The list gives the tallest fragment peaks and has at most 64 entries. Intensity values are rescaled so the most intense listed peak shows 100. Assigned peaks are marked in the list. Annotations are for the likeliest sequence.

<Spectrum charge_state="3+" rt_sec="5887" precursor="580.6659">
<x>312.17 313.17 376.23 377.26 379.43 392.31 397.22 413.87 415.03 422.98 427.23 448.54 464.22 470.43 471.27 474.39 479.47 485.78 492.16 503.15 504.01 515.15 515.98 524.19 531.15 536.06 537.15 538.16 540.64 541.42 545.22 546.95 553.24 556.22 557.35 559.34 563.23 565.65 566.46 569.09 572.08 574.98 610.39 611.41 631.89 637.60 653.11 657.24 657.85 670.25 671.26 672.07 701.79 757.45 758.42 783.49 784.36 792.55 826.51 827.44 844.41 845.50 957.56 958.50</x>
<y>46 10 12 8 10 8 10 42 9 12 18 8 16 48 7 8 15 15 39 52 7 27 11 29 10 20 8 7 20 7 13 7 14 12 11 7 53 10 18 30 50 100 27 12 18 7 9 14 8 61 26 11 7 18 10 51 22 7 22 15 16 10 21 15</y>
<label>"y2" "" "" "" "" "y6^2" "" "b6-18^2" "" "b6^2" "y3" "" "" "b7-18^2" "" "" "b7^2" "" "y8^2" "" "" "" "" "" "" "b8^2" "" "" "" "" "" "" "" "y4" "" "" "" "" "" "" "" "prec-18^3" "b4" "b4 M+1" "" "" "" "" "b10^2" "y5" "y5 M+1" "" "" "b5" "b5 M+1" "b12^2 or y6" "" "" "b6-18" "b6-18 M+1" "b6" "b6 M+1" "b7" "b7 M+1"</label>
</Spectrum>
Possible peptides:
* [+229.1629]-LGPLFSLLNEN[+0.9840]HR (good)
Modifications: a TMT 6/10/11-plex tag on the N-terminus and deamidation on N11
Theoretical neutral mass: 1738.9569 Da
Error: +10.9 ppm
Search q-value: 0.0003
Protein's organism: Homo sapiens
Observed mass: 1738.976 Da

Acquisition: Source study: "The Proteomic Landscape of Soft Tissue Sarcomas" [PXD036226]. Species sampled: Homo sapiens. Conditions of this sample: material: formalin-fixed paraffin-embedded tumour tissue; clinical group: soft tissue sarcoma; mixed: 10 sarcoma patient samples plus pooled reference; fraction: high-pH fraction 05. The digest was prepared with trypsin. Spectra were recorded on Orbitrap Fusion Lumos using CID fragmentation. MS2 resolution: low (0.5 m/z tolerance).